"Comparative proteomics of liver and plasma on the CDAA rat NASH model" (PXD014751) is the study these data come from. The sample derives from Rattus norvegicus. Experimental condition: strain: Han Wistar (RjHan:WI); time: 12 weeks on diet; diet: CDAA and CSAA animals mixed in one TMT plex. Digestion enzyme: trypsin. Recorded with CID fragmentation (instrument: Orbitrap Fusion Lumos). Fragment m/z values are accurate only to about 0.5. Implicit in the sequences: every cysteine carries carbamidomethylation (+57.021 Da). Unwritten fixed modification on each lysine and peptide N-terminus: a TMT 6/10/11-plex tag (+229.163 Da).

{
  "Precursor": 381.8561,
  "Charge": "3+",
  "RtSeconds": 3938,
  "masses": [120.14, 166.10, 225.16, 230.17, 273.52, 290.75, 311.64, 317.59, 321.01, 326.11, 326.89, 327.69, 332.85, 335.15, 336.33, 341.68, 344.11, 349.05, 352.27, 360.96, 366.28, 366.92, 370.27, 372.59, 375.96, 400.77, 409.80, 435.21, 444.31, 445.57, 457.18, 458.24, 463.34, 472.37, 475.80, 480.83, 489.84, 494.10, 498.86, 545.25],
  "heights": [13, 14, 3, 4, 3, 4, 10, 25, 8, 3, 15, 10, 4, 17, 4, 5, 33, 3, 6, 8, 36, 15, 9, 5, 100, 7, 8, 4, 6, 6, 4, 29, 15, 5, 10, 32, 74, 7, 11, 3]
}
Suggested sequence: NHIHSCF, high
Modified residues: only the fixed ones | Calculated mass: 1142.5494 Da | Error: -2.6 ppm | Precursor neutral mass: 1142.546 Da | Order taken from the database: H2-H4
What each peak is:
mz,ion
120.14,immonium F
166.10,y1
326.11,y2
326.89,b6+++
344.11,b1
366.28,b4++
375.96,parent-H2O+++
409.80,b5++
480.83,b6-H2O++
489.84,b6++